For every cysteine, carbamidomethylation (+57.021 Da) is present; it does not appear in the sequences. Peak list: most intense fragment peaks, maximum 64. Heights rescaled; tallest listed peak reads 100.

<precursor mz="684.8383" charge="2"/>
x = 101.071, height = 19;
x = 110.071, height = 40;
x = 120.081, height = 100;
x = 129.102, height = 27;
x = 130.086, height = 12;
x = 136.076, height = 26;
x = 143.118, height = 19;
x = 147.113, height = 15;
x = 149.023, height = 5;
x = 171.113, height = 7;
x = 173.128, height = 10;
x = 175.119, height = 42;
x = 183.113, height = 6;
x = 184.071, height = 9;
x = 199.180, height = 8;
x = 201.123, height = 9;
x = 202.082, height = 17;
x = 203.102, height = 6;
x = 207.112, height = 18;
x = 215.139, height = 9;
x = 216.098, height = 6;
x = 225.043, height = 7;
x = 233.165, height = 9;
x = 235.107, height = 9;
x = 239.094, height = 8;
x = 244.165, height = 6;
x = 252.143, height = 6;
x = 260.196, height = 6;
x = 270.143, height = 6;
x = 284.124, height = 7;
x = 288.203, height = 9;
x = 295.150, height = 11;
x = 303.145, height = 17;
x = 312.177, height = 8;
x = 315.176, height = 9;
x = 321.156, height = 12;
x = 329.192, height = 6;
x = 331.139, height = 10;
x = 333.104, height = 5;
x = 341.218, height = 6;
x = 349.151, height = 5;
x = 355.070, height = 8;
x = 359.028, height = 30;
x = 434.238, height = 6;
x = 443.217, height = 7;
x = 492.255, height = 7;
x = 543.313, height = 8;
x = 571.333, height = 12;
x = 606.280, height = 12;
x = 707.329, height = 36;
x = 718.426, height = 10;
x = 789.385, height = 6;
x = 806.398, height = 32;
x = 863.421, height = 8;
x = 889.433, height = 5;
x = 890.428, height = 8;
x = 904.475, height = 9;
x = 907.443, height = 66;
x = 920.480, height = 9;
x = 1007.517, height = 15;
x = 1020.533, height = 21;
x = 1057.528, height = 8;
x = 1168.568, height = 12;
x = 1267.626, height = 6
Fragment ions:
y1 175.119
y2 312.177
y3 443.217
y4 606.280
y5 707.329
y6 806.398
y7 907.443
y8 1020.533
b3 202.082
b4 349.151
y2-NH3 295.150
y7-H2O 889.433
b3-H2O 184.071
b4-H2O 331.139
a4 321.156
internal TV-CO 173.128
internal TV-H2O 183.113
internal TV 201.123
internal SF-CO 207.112
internal LT 215.139
internal SF 235.107
Imm-H 110.071
Imm-F 120.081
Imm-Y 136.076
First choice: GGSFLTVTYMHR
Confidence: almost certain
Mods: none | Error: -2.6 ppm | Matched intensity: 57% | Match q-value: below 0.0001 | Precursor neutral mass: 1367.662 Da | Residues whose order the peaks leave open: G1-S3

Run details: Species of origin: Schistosoma mansoni. Conditions of this sample: material: male posterior third (back end); time: adult, 45 days after mouse infection; sex: male. The protease here was trypsin.